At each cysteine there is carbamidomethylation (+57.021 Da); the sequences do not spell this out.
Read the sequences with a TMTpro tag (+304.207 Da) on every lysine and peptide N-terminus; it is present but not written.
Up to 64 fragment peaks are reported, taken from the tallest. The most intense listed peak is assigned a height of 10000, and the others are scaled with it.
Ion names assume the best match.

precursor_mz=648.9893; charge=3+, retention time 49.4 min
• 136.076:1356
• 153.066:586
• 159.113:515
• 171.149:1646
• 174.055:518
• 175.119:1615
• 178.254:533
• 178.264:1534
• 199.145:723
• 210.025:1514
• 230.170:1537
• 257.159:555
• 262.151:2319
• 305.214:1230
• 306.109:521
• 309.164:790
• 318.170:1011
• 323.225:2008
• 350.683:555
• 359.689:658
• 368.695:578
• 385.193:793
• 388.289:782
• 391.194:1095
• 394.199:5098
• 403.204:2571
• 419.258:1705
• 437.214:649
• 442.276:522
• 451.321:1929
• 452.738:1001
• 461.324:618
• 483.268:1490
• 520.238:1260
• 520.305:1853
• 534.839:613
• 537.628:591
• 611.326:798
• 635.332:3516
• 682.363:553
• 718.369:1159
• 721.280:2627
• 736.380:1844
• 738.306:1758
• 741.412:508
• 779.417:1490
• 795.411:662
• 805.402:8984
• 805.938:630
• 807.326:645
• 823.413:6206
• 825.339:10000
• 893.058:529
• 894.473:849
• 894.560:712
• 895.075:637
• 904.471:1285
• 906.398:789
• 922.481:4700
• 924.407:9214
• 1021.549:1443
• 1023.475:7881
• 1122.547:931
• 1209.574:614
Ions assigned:
| m/z | ion |
|---|---|
| 171.15 | VV-CO internal |
| 175.12 | y1 |
| 199.15 | VV internal |
| 262.15 | y2 |
| 305.21 | cleaved tag |
| 306.11 | SW(+31.99) internal |
| 391.19 | y3 |
| 419.26 | b1 |
| 520.24 | y4 |
| 520.31 | b2 |
| 635.33 | b3 |
| 718.37 | b4-H2O |
| 721.28 | y5-NH3 |
| 736.38 | b4 |
| 738.31 | y5 |
| 805.40 | b5-H2O |
| 807.33 | y6-H2O |
| 823.41 | b5 |
| 825.34 | y6 |
| 904.47 | b6-H2O |
| 906.40 | y7-H2O |
| 922.48 | b6 |
| 924.41 | y7 |
| 1021.55 | b7 |
| 1023.48 | y8 |
| 1122.55 | y9 |
| 1209.57 | y10 |
Suggested sequence: NTDTSVVVSW(+31.99)EESR
ID confidence: 90%
Modified residues: dioxidation on W10 | Molecular formula: C75[13C]7H130N20[15N]2O32 | Monoisotopic mass: 1943.9397 Da | Mass error: +3.3 ppm | Intensity explained: 67% | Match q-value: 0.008 | Protein match: Myomesin-1 (Myom1, Q62234)

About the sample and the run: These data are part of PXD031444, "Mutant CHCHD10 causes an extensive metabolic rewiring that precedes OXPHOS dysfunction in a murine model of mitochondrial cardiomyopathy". The specimen is from Mus musculus. The sample: material: heart. The digest was prepared with trypsin. Instrument used: Orbitrap Fusion Lumos. Fragmentation used: HCD.